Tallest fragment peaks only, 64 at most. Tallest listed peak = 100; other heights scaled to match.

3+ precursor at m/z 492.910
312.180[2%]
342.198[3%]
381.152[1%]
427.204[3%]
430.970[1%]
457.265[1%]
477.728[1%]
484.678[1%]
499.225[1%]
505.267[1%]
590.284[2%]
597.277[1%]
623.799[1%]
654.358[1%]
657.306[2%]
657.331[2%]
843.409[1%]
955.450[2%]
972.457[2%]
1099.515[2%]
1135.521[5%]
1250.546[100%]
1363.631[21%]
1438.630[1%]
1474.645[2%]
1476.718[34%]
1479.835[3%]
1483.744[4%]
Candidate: LIDYEK(cm)MVDHR
Confidence: 75%
What each peak is:
312.180	y2
342.198	b3
427.204	y3
477.728	y7-18^2
505.267	b4
657.306	y5
843.409	y6
972.457	y7
1135.521	y8
1250.546	y9
1363.631	y10
1476.718	prec

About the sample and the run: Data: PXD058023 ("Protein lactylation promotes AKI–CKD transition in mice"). The sample originates from Mus musculus. Sample conditions: material: kidney. Proteins were proteolysed with trypsin. What were the spectra measured on? timsTOF Pro. Processing: isotope clusters collapsed and converted to charge 1; other peaks left as measured.